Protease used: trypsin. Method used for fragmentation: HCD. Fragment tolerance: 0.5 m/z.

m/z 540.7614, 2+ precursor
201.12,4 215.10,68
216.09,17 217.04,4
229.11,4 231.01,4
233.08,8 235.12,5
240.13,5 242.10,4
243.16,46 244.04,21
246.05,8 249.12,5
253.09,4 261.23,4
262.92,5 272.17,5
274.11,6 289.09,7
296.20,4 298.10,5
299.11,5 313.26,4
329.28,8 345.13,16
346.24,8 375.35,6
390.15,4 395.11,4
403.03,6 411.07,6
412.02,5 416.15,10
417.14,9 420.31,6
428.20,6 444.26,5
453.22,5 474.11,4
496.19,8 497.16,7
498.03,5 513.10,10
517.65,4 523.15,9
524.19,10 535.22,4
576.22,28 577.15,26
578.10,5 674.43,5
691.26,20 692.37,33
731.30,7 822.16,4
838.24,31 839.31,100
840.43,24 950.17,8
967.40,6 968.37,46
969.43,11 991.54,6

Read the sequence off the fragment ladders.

Since the precursor at m/z 540.7614 has charge 2+, its neutral mass is 1079.508 Da.

The y ions, taken from the C-terminus, build up from water plus a proton (19.018):
y(n) 345.13: +326.11 = perhaps Y + Y
y(n) 416.15: +71.02 = A
y(n) 576.22: +160.07 = C(+57.02)
y(n) 691.26: +115.04 = D
y(n) 838.24: +146.98 = F
y(n) 967.40: +129.16 = E
Taking the last y ion from MH+ leaves 113.12 = L/I

For the b series, read from the N-terminus and start from a proton (1.007):
b2 243.16: +242.15 = a gap consistent with E + L/I, or K/Q + N
b3 390.15: +146.99 = F

The steps fix LEFDC[Carbamidomethyl]A(326.11 Da), where a mass stands for residues that they leave open. Any L could be I.

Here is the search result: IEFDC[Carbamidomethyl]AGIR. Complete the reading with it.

The gap of 326.11 is GIR, calculated 326.207.
The whole peptide comes to 1079.507 Da, against 1079.508 measured.

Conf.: 0.99
Ions assigned: 215.10 a2; 243.16 b2; 838.24 y7; 576.22 y5; 691.26 y6; 345.13 y3; 416.15 y4; 967.40 y8; 390.15 b3